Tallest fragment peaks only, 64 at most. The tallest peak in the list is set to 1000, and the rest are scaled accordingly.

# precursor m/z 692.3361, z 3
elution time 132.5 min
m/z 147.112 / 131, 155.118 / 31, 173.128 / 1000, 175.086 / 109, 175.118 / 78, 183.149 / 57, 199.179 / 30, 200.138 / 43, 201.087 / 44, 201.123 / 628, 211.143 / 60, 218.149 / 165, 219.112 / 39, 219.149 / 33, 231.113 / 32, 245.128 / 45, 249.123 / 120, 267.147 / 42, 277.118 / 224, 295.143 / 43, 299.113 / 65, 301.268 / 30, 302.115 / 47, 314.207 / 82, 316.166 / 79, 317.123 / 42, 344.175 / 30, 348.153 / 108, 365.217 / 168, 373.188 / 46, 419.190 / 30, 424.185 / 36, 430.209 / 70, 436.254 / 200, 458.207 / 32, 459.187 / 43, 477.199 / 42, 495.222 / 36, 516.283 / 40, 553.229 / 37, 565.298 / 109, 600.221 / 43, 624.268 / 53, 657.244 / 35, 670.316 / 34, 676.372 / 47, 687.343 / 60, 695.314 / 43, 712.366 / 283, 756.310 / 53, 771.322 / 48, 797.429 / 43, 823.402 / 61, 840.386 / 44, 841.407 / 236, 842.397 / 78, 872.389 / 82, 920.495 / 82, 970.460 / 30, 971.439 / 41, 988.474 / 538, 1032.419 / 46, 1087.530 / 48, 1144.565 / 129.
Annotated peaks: y1+ = 147.112, y2+ = 218.149, y3+ = 365.217, y4+ = 436.254, y5+ = 565.298, y6+ = 712.366, y7+ = 841.407, y10+ = 1144.565, b2+ = 201.123, b3+ = 314.207, b4+ = 516.283, b6+ = 687.343, b10+ = 1087.530, y2-H2O+ = 200.138, y7-H2O+ = 823.402, y15-H2O++ = 872.389, b6-NH3+ = 670.316, a2+ = 173.128, internal-EA = 201.087, internal-AF = 219.112, internal-FE-CO = 249.123, internal-FE = 277.118, internal-GPM[+15.9949] = 302.115, internal-IW[+15.9949] = 316.166, internal-W[+15.9949]N = 317.123, internal-FEA = 348.153, internal-EAFA = 419.190, internal-FEF = 424.185, internal-IW[+15.9949]N = 430.209, internal-EFEA = 477.199, internal-FEAF = 495.222, internal-FEFE = 553.229
Top candidate: TVIW[+15.9949]NGPM[+15.9949]GVFEFEAFAK (leaning, 80%) or TVIW[+15.9949]NGP[+15.9949]MGVFEFEAFAK (doubtful, 10%)
From protein: Phosphoglycerate kinase (PANT1444_LOCUS16923, A0A7S0F4H3)
Observed mass: 2073.986 Da

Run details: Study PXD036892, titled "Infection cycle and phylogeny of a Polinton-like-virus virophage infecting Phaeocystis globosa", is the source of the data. Digestion: trypsin. The data were collected using HCD fragmentation.